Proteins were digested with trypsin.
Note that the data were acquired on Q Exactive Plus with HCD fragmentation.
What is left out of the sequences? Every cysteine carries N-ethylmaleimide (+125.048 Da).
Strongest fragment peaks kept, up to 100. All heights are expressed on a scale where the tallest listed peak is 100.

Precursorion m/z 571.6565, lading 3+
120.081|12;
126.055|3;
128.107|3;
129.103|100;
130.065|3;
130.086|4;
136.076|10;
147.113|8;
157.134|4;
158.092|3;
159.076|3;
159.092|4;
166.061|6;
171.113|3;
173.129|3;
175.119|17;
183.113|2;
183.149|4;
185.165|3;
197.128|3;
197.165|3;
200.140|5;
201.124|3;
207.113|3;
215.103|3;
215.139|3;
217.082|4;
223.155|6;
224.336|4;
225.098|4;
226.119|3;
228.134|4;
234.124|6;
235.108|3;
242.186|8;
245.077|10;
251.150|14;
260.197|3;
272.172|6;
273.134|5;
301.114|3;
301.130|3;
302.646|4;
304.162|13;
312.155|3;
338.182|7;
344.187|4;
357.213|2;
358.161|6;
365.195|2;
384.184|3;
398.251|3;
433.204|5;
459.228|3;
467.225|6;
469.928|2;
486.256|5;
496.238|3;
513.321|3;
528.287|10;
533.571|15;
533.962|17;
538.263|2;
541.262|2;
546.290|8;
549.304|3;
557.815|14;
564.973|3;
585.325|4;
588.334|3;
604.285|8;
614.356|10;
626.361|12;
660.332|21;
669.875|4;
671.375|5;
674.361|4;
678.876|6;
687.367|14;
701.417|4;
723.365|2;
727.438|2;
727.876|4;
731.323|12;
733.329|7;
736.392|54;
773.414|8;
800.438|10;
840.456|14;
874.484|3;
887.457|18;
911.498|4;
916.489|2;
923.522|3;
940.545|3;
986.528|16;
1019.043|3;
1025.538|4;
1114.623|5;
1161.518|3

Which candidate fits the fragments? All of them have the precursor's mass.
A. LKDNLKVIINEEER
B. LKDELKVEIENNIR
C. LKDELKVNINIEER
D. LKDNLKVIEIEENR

Option C: LKDELKVNINIEER. The b and y ions that match come to 8 for A, 13 for B, 19 for C and 7 for D.

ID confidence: 99%
Assignments: 736.392 is y12++, 660.332 is y5, 887.457 is y7, 175.119 is y1, 533.962 is y13+++, 986.528 is y8, 557.815 is y9++, 304.162 is y2, 614.356 is y10++, 800.438 is y13++, 773.414 is y6, 242.186 is b2, 546.290 is y4, 358.161 is DEL internal, 678.876 is y11++, 486.256 is b4, 1114.623 is y9, 433.204 is y3, 669.875 is y11-H2O++, 727.876 is y12-NH3++, 549.304 is y9-NH3++, 923.522 is b8-NH3, 158.092 is y1-NH3, 940.545 is b8, 357.213 is b3, 727.438 is b6
Likely co-fragmented peptide: LHNWDEALEHYER (3+, m/z 571.27): 251.150 is b2, 365.195 is b3, 467.225 is y3, 604.285 is y4, 733.329 is y5, 1161.518 is y9